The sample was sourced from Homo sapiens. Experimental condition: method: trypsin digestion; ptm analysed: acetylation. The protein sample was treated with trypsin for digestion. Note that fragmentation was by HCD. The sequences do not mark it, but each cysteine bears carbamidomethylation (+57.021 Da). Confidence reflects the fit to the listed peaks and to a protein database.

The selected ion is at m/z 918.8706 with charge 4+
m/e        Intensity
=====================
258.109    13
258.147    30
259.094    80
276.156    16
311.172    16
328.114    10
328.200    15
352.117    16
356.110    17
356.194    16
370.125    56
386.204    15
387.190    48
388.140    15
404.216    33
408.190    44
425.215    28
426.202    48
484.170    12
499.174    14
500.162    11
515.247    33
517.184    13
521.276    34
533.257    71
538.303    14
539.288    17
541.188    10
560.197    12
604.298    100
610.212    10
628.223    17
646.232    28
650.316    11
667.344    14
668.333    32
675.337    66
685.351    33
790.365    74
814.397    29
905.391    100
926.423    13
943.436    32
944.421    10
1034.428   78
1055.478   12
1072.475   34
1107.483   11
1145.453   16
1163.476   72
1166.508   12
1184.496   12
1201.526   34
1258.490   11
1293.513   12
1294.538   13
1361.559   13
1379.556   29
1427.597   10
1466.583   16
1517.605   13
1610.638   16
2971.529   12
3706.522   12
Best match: QGGLSLEEEEEEDANSESEGSSSEEEDDAAEQEK
Posterior probability: 99%
Formula: C142H218N38O76
Calculated monoisotopic mass: 3671.4362 Da
Mass error: +4.7 ppm
Share of listed intensity explained: 78%
Annotated peaks: 258.109 -> internal EQ, 258.147 -> y2-H2O, 259.094 -> internal EE, 276.156 -> y2, 328.200 -> a4, 356.194 -> b4, 370.125 -> internal EEE-H2O, 386.204 -> y3-H2O, 387.190 -> y3-NH3, 388.140 -> internal EEE, 404.216 -> y3, 425.215 -> b5-H2O, 426.202 -> b5-NH3, 515.247 -> y4-H2O, 517.184 -> internal EEEE, 533.257 -> y4, 538.303 -> b6-H2O, 539.288 -> b6-NH3, 604.298 -> y5, 667.344 -> b7-H2O, 668.333 -> b7-NH3, 675.337 -> y6, 685.351 -> b7, 790.365 -> y7, 814.397 -> b8, 905.391 -> y8, 926.423 -> b9-NH3, 943.436 -> b9, 1034.428 -> y9, 1072.475 -> b10, 1145.453 -> y10-H2O, 1163.476 -> y10, 1184.496 -> b11-NH3, 1201.526 -> b11, 1361.559 -> y12-H2O, 1379.556 -> y12, 1427.597 -> b13-H2O, 1466.583 -> y13, 1610.638 -> y15